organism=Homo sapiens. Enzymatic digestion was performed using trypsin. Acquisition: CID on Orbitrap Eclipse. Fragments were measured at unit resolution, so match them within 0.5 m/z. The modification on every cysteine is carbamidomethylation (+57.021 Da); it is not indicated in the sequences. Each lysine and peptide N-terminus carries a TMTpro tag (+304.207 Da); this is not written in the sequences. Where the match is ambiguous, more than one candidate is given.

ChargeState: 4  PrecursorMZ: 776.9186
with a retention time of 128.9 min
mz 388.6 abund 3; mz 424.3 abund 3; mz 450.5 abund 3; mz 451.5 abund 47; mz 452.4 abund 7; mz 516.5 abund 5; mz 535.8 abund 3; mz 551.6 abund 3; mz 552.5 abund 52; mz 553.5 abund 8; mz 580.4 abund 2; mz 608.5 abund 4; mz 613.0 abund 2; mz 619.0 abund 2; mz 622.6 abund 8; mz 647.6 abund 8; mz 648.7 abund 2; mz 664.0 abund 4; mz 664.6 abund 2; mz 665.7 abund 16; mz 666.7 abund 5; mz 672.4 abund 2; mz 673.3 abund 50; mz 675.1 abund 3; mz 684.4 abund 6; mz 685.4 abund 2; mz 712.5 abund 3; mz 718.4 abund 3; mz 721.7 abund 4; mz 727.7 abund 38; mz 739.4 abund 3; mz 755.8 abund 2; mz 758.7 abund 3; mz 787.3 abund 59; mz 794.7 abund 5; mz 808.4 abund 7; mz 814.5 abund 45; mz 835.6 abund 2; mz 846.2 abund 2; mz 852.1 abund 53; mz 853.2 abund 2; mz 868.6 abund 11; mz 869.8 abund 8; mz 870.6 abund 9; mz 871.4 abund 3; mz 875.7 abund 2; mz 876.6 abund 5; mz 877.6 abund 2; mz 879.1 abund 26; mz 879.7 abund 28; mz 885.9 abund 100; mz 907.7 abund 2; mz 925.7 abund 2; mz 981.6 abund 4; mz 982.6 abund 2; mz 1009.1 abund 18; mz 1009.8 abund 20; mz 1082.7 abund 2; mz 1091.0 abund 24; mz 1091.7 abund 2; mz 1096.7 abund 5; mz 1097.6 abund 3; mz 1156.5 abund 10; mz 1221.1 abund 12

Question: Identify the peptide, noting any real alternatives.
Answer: KEETFTPMPSPYYMELTK
Chance of being right: 99%
Next best: n/a

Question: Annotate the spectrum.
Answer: y1+ (451.5) | y1+ 13C (452.4) | y2+ (552.5) | y2+ 13C (553.5) | b5++ (622.6) | y3-H2O+ (647.6) | y3-H2O+ 13C (648.7) | y3+ (665.7) | y3+ 13C (666.7) | b6++ (673.3) | b8++ (787.3) | y4+ (794.7) | b9++ (835.6) | b10++ (879.1) | y5-H2O+ (907.7) | y5+ (925.7) | b12++ (1009.1) | b13++ (1091.0) | b4+ (1096.7) | b4+ 13C (1097.6) | b14++ (1156.5)

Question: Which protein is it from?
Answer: DNA replication complex GINS protein PSF2 (GINS2, Q9Y248), residues 80 to 97.

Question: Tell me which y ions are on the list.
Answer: y1, y2, y3, y4 and y5.

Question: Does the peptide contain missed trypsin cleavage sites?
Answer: Cleavage was missed after K1, for a total of 1.